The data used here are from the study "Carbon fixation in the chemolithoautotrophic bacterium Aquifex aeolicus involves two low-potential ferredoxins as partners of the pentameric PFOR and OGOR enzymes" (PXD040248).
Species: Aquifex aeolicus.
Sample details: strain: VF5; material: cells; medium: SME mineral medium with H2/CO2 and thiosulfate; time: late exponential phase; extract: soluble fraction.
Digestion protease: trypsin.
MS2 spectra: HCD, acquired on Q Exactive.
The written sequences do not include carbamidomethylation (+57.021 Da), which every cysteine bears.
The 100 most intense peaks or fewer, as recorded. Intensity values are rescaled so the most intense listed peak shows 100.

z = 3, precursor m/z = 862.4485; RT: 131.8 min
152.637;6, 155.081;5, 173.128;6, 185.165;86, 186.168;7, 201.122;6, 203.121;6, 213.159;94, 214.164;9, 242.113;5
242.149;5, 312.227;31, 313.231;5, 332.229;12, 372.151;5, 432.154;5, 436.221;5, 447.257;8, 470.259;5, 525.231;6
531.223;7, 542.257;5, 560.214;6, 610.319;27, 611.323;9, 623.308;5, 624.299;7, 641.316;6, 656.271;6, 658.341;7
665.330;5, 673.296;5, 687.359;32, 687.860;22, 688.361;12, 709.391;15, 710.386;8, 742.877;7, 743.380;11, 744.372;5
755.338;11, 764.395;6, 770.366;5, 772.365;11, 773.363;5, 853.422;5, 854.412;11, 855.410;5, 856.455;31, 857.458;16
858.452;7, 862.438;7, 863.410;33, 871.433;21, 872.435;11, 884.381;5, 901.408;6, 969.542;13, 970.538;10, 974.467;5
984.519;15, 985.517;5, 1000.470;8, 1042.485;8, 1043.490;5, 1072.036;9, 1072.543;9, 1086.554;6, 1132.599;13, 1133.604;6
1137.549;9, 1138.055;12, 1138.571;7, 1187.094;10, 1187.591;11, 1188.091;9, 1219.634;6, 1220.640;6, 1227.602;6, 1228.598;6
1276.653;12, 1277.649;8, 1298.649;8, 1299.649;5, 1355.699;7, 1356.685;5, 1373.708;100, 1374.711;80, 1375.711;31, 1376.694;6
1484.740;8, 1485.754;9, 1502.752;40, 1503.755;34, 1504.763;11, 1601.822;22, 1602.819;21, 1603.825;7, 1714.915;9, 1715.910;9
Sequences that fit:
#1 IVVMGNEQLVEPGSYLFVYDGKK, 99%
Molecular formula: C119H185N27O35S
Calculated monoisotopic mass: 2584.3247 Da
Error: -0.4 ppm
Share of listed intensity explained: 81%
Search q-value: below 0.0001
From protein: Valine--tRNA ligase (valS, O67411)
Precursor neutral mass: 2584.324 Da
Residues whose order the peaks leave open: I1-V2, G5-E7, G21-K23
Peak annotations:
ion	m/z
PG internal	155.081
a2	185.165
a2 isotope	186.168
b2	213.159
b2 isotope	214.164
PGS internal	242.113
QL internal	242.149
b3	312.227
b3 isotope	313.231
y3	332.229
NEQ internal	372.151
MGNE internal	432.154
y4	447.257
EQLV internal	470.259
FVYD internal	525.231
y5	610.319
y5 isotope	611.323
PGSYLF internal	665.330
y12++	687.359
y12++ isotope	687.860
y12++ 2nd isotope	688.361
y6	709.391
y13-H2O++	742.877
b7	743.380
b8-H2O	853.422
b8-NH3	854.412
b8-NH3 isotope	855.410
y7	856.455
y7 isotope	857.458
b8	871.433
b8 isotope	872.435
y8	969.542
y8 isotope	970.538
b9	984.519
b9 isotope	985.517
y19++	1072.036
y19++ isotope	1072.543
y9	1132.599
y9 isotope	1133.604
y20++	1137.549
y20++ isotope	1138.055
y21++	1187.094
y21++ isotope	1187.591
y21++ 2nd isotope	1188.091
y10	1219.634
y10 isotope	1220.640
y11	1276.653
y11 isotope	1277.649
y12-H2O	1355.699
y12-NH3	1356.685
y12	1373.708
y12 isotope	1374.711
y12 2nd isotope	1375.711
y13-H2O	1484.740
y13-H2O isotope	1485.754
y13	1502.752
y13 isotope	1503.755
y13 2nd isotope	1504.763
y14	1601.822
y14 isotope	1602.819
y14 2nd isotope	1603.825
y15	1714.915
y15 isotope	1715.910